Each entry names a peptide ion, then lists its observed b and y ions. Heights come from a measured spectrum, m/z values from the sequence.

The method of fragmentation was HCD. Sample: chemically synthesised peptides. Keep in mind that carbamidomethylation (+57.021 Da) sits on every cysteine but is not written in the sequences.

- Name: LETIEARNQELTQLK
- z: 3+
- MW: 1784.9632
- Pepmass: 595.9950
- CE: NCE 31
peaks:
147.113,9.59 = y1
243.134,29.57 = b2
260.197,6.79 = y2
344.182,7.81 = b3
388.255,1.67 = y3
489.303,4.86 = y4
600.838,15.73 = y10++
602.387,3.43 = y5
665.360,32.32 = y11++
699.865,1.89 = b12++
721.902,20.68 = y12++
772.426,100.00 = y13++
836.947,27.22 = y14++
1055.548,3.87 = b9

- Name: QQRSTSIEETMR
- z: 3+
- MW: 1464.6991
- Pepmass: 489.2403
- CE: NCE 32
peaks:
175.119,52.05 = y1
207.116,11.71 = b3++
301.156,3.56 = b5++
306.159,10.30 = y2
344.672,5.38 = b6++
407.207,35.55 = y3
536.250,60.99 = y4
601.305,6.47 = b5
605.298,15.64 = y10++
665.292,100.00 = y5
669.328,9.34 = y11++
688.337,29.81 = b6
778.376,19.69 = y6
801.421,9.94 = b7
865.408,8.79 = y7
930.464,3.03 = b8

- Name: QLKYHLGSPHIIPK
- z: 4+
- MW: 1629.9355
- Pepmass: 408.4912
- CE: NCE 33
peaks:
147.113,33.11 = y1
242.150,1.31 = b2
244.166,100.00 = y2
304.200,7.26 = y5++
352.726,17.72 = y6++
357.250,14.76 = y3
366.885,2.68 = y10+++
387.877,2.08 = b10+++
392.229,1.91 = b6++
396.242,1.81 = y7++
421.240,3.08 = y11+++
424.753,6.45 = y8++
425.572,2.05 = b11+++
463.938,1.73 = y12+++
470.334,6.74 = y4
481.295,2.28 = y9++
581.312,6.09 = b10++
607.393,3.52 = y5
704.445,4.67 = y6
848.499,3.60 = y8

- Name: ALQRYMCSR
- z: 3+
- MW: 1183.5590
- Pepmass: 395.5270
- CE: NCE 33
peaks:
175.119,18.41 = y1
185.128,5.76 = b2
262.151,6.26 = y2
358.646,1.03 = y5++
422.182,19.01 = y3
436.697,12.72 = y6++
469.288,2.71 = b4
500.726,100.00 = y7++
553.222,13.99 = y4
557.268,28.34 = y8++
716.285,22.97 = y5

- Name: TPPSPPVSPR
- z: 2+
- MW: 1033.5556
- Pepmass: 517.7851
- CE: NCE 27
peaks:
175.119,7.63 = y1
199.108,58.84 = b2
272.172,6.85 = y2
296.160,3.09 = b3
326.692,36.55 = y6++
359.204,2.17 = y3
370.208,2.28 = y7++
383.193,14.06 = b4
418.735,40.11 = y8++
467.261,94.29 = y9++
480.245,6.92 = b5
555.325,2.81 = y5
577.298,2.91 = b6
652.378,19.76 = y6
739.410,10.06 = y7
836.462,100.00 = y8

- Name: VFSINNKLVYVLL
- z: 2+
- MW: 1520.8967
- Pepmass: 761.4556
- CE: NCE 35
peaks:
132.102,15.78 = y1
245.186,100.00 = y2
247.144,60.25 = b2
334.176,36.69 = b3
402.224,3.22 = b7++
458.766,5.33 = b8++
561.303,10.55 = b5
675.346,15.65 = b6
803.441,32.13 = b7
916.525,81.88 = b8
1015.594,79.35 = b9
1178.657,37.57 = b10
1277.725,5.56 = b11

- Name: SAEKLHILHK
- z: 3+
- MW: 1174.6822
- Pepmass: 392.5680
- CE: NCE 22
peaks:
147.113,18.14 = y1
159.076,49.61 = b2
255.674,7.19 = y4++
284.172,7.32 = y2
288.119,3.19 = b3
324.203,3.41 = y5++
333.682,22.67 = b6++
380.745,5.86 = y6++
390.224,7.36 = b7++
397.256,18.18 = y3
416.214,1.12 = b4
444.793,17.98 = y7++
446.766,1.38 = b8++
509.314,100.00 = y8++
510.340,23.46 = y4
515.296,23.88 = b9++
529.298,2.64 = b5
544.832,34.45 = y9++
647.399,4.06 = y5
666.357,10.37 = b6
760.483,4.62 = y6
779.441,1.96 = b7
888.578,0.37 = y7
892.525,6.07 = b8